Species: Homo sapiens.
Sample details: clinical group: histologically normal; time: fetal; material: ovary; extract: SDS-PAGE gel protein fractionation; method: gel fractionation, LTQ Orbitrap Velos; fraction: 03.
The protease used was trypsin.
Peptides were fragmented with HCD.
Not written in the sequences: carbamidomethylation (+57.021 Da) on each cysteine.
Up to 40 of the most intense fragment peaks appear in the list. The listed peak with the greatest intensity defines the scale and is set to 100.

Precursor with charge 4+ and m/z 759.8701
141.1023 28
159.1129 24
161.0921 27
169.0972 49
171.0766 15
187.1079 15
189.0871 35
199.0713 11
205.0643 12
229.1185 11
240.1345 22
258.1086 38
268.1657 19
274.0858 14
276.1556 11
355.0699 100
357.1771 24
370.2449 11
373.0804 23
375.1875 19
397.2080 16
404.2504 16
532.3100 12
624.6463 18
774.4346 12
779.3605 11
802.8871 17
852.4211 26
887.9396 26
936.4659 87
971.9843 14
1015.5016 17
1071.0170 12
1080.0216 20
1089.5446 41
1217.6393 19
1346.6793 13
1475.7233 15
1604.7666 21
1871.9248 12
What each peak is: 276.1556 is y2, 404.2504 is y3, 532.3100 is y4, 774.4346 is y6, 1089.5446 is y9, 1217.6393 is y10, 1346.6793 is y11, 1475.7233 is y12, 1604.7666 is y13, 802.8871 is y13++, 852.4211 is y14++, 887.9396 is y15++, 1871.9248 is y16, 936.4659 is y16++, 624.6463 is y16+++, 971.9843 is y17++, 1015.5016 is y18++, 1080.0216 is y19++, 189.0871 is b2, 375.1875 is b4, 779.3605 is b8, 1071.0170 is y19-H2O++, 171.0766 is b2-H2O, 258.1086 is b3-H2O, 357.1771 is b4-H2O, 161.0921 is a2, 141.1023 is int. AP-CO, 159.1129 is int. SV-CO, 169.0972 is int. AP, 187.1079 is int. SV, 205.0643 is int. GM[Oxidation], 229.1185 is int. VE, 240.1345 is int. APA, 268.1657 is int. PAV, 397.2080 is int. PAVE
Ranked matches:
1. TSSVLGM[Oxidation]SVESAPAVEEEKGEELEQKEK (prob. 99%)
Elemental formula: C126H210N32O52S
Intensity explained: 83%
Backbone bonds with an ion: 18 of 27
From protein: TP53-binding protein 1 (TP53BP1, Q12888)
Position in protein: 117-144
Protein's organism: Homo sapiens
Observed mass: 3035.451 Da
Order not shown by the fragments: T1-S2, S3-V4, L5-S8, G20-E22, L23-E24, E27-K28